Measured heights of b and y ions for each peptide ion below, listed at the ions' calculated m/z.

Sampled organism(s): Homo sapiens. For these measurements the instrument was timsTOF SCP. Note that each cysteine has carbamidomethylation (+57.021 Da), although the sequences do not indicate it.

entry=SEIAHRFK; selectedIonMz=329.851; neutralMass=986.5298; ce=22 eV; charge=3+
pk 294.174 20 (y4^2)
pk 294.181 12 (y2)
pk 329.693 100 (y5^2)
pk 386.235 28 (y6^2)
pk 450.282 59 (y3)
pk 450.756 15 (y7^2)
pk 587.341 46 (y4)
pk 658.378 14 (y5)
pk 771.462 10 (y6)

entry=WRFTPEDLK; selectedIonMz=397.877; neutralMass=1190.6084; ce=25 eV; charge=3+
pk 343.188 40 (b2)
pk 375.224 61 (y3)
pk 490.256 89 (b3)
pk 504.266 40 (y4)
pk 523.259 64 (b8^2)
pk 601.319 100 (y5)

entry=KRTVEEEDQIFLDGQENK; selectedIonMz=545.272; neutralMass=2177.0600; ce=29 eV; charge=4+
pk 494.241 100 (b8^2)
pk 558.270 71 (b9^2)
pk 575.278 36 (y5)
pk 614.812 72 (b10^2)
pk 688.346 38 (b11^2)
pk 690.305 24 (y6)
pk 803.389 28 (y7)
pk 950.458 45 (y8)
pk 1115.533 32 (b9)
pk 1228.617 15 (b10)

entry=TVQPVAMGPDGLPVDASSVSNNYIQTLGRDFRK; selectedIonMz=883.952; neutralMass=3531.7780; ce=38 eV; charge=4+
pk 329.182 54 (b3)
pk 727.381 44 (b7)
pk 856.447 80 (y14^2)
pk 881.455 68 (b9)
pk 905.982 42 (y15^2)
pk 1028.532 100 (y18^2)
pk 1053.503 63 (b11)
pk 1086.046 79 (y19^2)
pk 1166.587 75 (b12)
pk 1184.106 74 (y21^2)

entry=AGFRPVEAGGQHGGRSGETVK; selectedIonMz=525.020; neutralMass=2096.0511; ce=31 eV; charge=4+
pk 265.148 51 (b5^2)
pk 347.229 52 (y3)
pk 432.235 55 (b4)
pk 476.271 43 (y4)
pk 514.268 99 (y10^2)
pk 529.288 54 (b5)
pk 533.293 36 (y5)
pk 606.808 39 (y12^2)
pk 620.325 38 (y6)
pk 628.357 100 (b6)
pk 635.318 46 (y13^2)
pk 670.837 58 (y14^2)
pk 739.374 38 (b15^2)
pk 757.399 85 (b7)
pk 833.419 61 (y17^2)
pk 890.469 55 (y9)
pk 942.479 6 (b10)

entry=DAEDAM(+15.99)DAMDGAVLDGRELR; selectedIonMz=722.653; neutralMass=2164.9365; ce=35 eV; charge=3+
pk 288.203 51 (y2)
pk 315.688 97 (y5^2)
pk 316.114 84 (b3)
pk 431.141 24 (b4)
pk 479.277 62 (y8^2)
pk 502.178 60 (b5)
pk 543.307 95 (y10^2)
pk 600.820 100 (y11^2)
pk 630.368 65 (y5)
pk 666.340 76 (y12^2)
pk 701.859 80 (y13^2)
pk 759.372 61 (y14^2)
pk 764.240 25 (b7)
pk 832.890 69 (y15^2)
pk 858.479 54 (y7)
pk 868.409 60 (y16^2)
pk 925.922 71 (y17^2)
pk 990.443 65 (y18^2)
pk 1085.606 39 (y10)

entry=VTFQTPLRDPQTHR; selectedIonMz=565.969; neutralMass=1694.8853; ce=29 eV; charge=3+
pk 319.672 44 (y5^2)
pk 377.186 27 (y6^2)
pk 413.226 13 (y3)
pk 455.236 56 (y7^2)
pk 541.284 18 (y4)
pk 560.305 100 (y9^2)
pk 577.298 14 (b5)
pk 610.828 90 (y10^2)
pk 638.337 55 (y5)
pk 674.351 25 (b6)
pk 674.858 60 (y11^2)
pk 748.392 78 (y12^2)
pk 753.364 27 (y6)
pk 798.916 22 (y13^2)
pk 1058.563 13 (b9)

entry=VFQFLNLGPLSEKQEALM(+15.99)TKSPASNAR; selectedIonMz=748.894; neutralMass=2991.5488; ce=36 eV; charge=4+
pk 308.164 53 (y6^2)
pk 375.203 9 (b3)
pk 749.398 100 (b6)
pk 862.482 62 (b7)
pk 919.504 50 (b8)
pk 931.496 83 (y9)
pk 932.465 84 (y17^2)
pk 989.007 64 (y18^2)
pk 1066.044 78 (y20^2)

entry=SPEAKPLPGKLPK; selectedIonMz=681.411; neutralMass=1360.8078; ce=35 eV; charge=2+
pk 244.166 55 (y2)
pk 314.135 49 (b3)
pk 357.250 51 (y3)
pk 385.172 56 (b4)
pk 485.345 51 (y4)
pk 513.267 98 (b5)
pk 542.366 14 (y5)
pk 610.320 11 (b6)
pk 639.419 61 (y6)
pk 723.404 33 (b7)
pk 752.503 28 (y7)
pk 849.556 100 (y8)
pk 977.651 27 (y9)
pk 1005.573 50 (b10)
pk 1048.688 34 (y10)
pk 1118.657 49 (b11)
pk 1177.730 34 (y11)

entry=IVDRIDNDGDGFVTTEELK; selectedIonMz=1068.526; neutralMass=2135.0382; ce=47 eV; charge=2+
pk 389.239 82 (y3)
pk 484.288 100 (b4)
pk 518.282 75 (y4)
pk 720.377 9 (y6)
pk 819.446 61 (y7)
pk 941.469 24 (b8)
pk 1023.536 75 (y9)
pk 1113.517 55 (b10)
pk 1195.584 66 (y11)
pk 1310.611 58 (y12)